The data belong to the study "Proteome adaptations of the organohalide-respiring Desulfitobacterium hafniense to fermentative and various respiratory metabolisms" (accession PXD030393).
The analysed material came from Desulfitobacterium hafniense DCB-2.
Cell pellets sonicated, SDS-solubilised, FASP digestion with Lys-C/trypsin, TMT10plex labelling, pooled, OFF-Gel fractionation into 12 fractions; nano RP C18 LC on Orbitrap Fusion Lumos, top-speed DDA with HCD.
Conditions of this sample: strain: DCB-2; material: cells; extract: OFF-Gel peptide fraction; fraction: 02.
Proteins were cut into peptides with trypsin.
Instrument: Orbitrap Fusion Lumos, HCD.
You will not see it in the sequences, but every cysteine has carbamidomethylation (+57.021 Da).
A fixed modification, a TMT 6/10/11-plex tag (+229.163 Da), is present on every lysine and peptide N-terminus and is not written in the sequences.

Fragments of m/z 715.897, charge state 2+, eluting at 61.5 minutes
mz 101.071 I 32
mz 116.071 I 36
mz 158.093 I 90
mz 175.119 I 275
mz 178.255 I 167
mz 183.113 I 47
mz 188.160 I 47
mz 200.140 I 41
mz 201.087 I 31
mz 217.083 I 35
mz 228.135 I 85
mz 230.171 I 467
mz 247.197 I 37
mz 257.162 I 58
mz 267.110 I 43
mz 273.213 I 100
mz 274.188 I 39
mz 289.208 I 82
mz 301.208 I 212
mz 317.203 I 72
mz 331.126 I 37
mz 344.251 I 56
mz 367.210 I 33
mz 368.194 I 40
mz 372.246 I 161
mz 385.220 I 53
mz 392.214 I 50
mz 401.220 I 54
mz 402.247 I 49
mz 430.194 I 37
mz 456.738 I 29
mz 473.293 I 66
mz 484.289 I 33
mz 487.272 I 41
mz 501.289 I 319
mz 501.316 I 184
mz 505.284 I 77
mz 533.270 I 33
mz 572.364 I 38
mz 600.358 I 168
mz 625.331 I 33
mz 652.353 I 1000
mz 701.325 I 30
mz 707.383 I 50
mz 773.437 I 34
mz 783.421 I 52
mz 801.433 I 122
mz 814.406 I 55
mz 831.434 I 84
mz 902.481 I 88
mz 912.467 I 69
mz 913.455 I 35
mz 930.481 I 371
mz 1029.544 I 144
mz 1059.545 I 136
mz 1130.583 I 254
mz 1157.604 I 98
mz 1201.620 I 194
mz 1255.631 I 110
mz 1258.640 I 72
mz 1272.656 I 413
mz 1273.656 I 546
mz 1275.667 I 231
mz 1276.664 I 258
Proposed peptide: AAEVNSEVQVR
Chance of being right: 99%
Modified residues: only the fixed ones; Elemental formula: C57[13C]4H104N17[15N]O21; Monoisotopic mass: 1429.7728 Da; Share of listed intensity explained: 53%; Cleavages seen: 9 of 10; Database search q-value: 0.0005; Protein: ABC transporter substrate-binding protein (Dhaf_2828, B8FXD3); Residues: 189-199; Termini: one end was not made by the enzyme
Fragment ions: 101.07 is immonium Q | 158.09 is y(1)-NH3 | 175.12 is y(1) | 200.14 is VQ-CO internal | 201.09 is AE internal | 217.08 is SE internal | 228.14 is VQ internal | 230.17 is whole tag | 257.16 is y(2)-NH3 | 273.21 is a(1) | 274.19 is y(2) | 301.21 is b(1) | 331.13 is NSE internal | 344.25 is a(2) | 372.25 is b(2) | 385.22 is y(3)-NH3 | 402.25 is y(3) | 430.19 is EVNS internal | 473.29 is a(3) | 484.29 is y(4)-NH3 | 501.29 is b(3) | 501.32 is y(4) | 572.36 is a(4) | 600.36 is b(4) | 707.38 is p-NH3^2+ | 773.44 is a(6) | 783.42 is b(6)-H2O | 801.43 is b(6) | 814.41 is y(7)-NH3 | 831.43 is y(7) | 902.48 is a(7) | 912.47 is b(7)-H2O | 913.46 is b(7)-NH3 | 930.48 is b(7) | 1029.54 is b(8) | 1059.55 is y(9) | 1130.58 is y(10) | 1157.60 is b(9)